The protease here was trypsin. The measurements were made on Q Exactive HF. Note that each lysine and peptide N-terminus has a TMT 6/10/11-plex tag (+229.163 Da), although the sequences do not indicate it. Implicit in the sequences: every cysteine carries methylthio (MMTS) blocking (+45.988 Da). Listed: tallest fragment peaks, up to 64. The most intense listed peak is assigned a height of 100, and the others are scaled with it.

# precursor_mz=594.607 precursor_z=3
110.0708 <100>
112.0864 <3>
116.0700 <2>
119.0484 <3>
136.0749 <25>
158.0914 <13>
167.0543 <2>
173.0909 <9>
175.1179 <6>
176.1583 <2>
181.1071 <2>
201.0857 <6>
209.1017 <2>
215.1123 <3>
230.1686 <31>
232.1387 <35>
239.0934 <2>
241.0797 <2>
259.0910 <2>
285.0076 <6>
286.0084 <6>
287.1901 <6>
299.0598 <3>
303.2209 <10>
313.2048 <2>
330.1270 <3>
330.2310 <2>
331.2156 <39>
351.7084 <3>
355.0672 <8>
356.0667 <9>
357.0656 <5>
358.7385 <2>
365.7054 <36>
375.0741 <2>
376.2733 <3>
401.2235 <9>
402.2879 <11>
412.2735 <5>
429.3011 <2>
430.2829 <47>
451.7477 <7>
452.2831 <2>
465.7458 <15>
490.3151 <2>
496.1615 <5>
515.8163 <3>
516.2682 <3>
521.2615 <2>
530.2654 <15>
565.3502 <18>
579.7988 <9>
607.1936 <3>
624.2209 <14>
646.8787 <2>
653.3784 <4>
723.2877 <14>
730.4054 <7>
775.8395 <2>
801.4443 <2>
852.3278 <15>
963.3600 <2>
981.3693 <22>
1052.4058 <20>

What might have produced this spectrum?
TVYHAEEVQCDGR (0.99)

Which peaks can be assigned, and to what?
ion	m/z
y1	175.1179
y2	232.1387
y4	496.1615
y5	624.2209
y6	723.2877
y7	852.3278
y8	981.3693
y9	1052.4058
b1	331.2156
b2	430.2829
b4	730.4054
b4^2	365.7054
b5	801.4443
b5^2	401.2235
b6^2	465.7458
b7^2	530.2654
b8^2	579.7988
b11^2	775.8395
y1-17	158.0914
y2-17	215.1123
y5-17	607.1936
y8-18	963.3600
b2-18	412.2735
b7-18^2	521.2615
a1	303.2209
a2	402.2879
a3	565.3502
internal AE-28	173.0909
internal HA-28	181.1071
internal AE	201.0857
internal HA	209.1017
internal EE-18	241.0797
internal EE	259.0910
internal AEE	330.1270
immonium H	110.0708
immonium R-17	112.0864
immonium Y	136.0749
cleaved tag	230.1686

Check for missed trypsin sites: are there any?
None present.